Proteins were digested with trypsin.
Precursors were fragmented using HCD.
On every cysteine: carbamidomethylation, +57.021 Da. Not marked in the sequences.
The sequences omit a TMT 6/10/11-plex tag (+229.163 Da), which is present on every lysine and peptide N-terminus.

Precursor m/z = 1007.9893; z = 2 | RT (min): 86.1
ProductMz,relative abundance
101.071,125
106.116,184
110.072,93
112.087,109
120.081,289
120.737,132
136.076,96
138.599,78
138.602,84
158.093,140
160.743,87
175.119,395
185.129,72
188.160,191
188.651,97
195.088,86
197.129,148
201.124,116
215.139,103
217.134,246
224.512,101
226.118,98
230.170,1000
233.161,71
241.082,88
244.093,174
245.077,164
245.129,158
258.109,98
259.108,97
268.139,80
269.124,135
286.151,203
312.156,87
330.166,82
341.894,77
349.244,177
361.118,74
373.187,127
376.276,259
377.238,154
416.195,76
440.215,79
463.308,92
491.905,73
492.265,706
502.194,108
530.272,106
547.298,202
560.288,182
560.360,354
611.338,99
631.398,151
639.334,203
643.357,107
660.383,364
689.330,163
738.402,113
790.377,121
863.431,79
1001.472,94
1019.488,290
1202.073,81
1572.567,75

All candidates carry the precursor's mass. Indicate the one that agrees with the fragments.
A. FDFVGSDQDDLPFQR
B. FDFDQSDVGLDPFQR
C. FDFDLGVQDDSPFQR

FDFVGSDQDDLPFQR, labeled A.

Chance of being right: 99%
Assigned peaks:
101.07  imm(Q)
112.09  imm(R-NH3)
120.08  imm(F)
158.09  y1-NH3
175.12  y1
230.17  intact tag
286.15  y2-NH3
349.24  a1
373.19  int(PFQ)
377.24  b1
492.27  b2
530.27  y4-NH3
547.30  y4
611.34  a3
639.33  b3
643.36  y5-NH3
660.38  y5
738.40  b4
1001.47  y8-NH3